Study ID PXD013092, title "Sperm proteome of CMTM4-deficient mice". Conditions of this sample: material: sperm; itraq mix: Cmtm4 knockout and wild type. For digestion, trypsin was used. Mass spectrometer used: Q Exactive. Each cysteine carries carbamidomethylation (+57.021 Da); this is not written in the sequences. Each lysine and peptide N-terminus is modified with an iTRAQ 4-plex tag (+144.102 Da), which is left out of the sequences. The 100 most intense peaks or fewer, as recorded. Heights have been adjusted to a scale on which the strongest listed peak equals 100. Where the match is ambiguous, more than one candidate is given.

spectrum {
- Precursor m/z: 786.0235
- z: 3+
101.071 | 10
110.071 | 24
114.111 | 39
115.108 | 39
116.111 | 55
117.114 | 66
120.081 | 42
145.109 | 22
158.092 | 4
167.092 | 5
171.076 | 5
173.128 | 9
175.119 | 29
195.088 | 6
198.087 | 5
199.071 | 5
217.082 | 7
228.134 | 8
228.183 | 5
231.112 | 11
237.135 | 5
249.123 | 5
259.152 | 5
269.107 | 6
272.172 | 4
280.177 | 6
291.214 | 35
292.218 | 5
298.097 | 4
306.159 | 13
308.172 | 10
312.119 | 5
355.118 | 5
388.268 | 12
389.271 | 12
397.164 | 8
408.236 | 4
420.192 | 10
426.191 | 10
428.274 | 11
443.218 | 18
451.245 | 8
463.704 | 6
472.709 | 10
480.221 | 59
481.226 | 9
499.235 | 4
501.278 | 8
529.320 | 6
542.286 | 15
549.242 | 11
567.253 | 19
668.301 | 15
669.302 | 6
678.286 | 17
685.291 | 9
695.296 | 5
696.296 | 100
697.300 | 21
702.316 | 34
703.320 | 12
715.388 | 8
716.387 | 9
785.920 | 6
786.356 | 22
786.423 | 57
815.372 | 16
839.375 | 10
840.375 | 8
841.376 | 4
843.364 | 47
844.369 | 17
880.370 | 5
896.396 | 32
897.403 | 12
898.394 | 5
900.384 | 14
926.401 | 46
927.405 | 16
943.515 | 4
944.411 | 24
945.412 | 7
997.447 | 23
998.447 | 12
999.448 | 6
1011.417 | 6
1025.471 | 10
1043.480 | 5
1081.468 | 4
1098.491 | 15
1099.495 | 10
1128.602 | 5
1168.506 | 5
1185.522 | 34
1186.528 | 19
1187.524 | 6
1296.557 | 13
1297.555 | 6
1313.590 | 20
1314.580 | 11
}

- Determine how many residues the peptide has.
  A total of 19 residues.

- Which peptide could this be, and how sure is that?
  1. YGDSEFTVQSTTGHCVHMR - 99%

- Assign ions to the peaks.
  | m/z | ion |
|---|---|
| 101.071 | immonium Q |
| 110.071 | immonium H |
| 114.111 | reporter |
| 115.108 | reporter |
| 116.111 | reporter |
| 117.114 | reporter |
| 120.081 | immonium F |
| 145.109 | intact tag |
| 158.092 | y1-NH3 |
| 167.092 | int. GH-CO |
| 175.119 | y1 |
| 195.088 | int. GH |
| 199.071 | int. SE-H2O |
| 217.082 | int. SE |
| 228.134 | int. VQ |
| 231.112 | int. FT-H2O |
| 237.135 | int. VH |
| 249.123 | int. FT |
| 269.107 | int. HM |
| 280.177 | a1 |
| 298.097 | int. HC |
| 306.159 | y2 |
| 308.172 | b1 |
| 355.118 | int. GHC |
| 397.164 | int. HCV |
| 420.192 | y6²⁺ |
| 426.191 | y3-NH3 |
| 443.218 | y3 |
| 480.221 | b3 |
| 481.226 | b3 M+1 |
| 542.286 | y4 |
| 549.242 | b4-H2O |
| 567.253 | b4 |
| 668.301 | a5 |
| 669.302 | a5 M+1 |
| 678.286 | b5-H2O |
| 685.291 | y5-NH3 |
| 696.296 | b5 |
| 697.300 | b5 M+1 |
| 702.316 | y5 |
| 703.320 | y5 M+1 |
| 815.372 | a6 |
| 839.375 | y6 |
| 840.375 | y6 M+1 |
| 841.376 | y6 M+2 |
| 843.364 | b6 |
| 844.369 | b6 M+1 |
| 896.396 | y7 |
| 897.403 | y7 M+1 |
| 926.401 | b7-H2O |
| 927.405 | b7-H2O M+1 |
| 944.411 | b7 |
| 945.412 | b7 M+1 |
| 997.447 | y8 |
| 998.447 | y8 M+1 |
| 999.448 | y8 M+2 |
| 1025.471 | b8-H2O |
| 1043.480 | b8 |
| 1081.468 | y9-NH3 |
| 1098.491 | y9 |
| 1099.495 | y9 M+1 |
| 1168.506 | y10-NH3 |
| 1185.522 | y10 |
| 1186.528 | y10 M+1 |
| 1187.524 | y10 M+2 |
| 1296.557 | y11-NH3 |
| 1297.555 | y11-NH3 M+1 |
| 1313.590 | y11 |

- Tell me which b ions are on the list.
  b1, b3, b4, b5, b6, b7 and b8.

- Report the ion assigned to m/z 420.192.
  It is y6²⁺ at m/z 420.192: the last 6 residues (HCVHMR), charge 2+.

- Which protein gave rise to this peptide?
  Heterogeneous nuclear ribonucleoprotein F (Hnrnpf, Q9Z2X1), residues 276 to 294.

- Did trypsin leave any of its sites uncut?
  Missed sites: 0.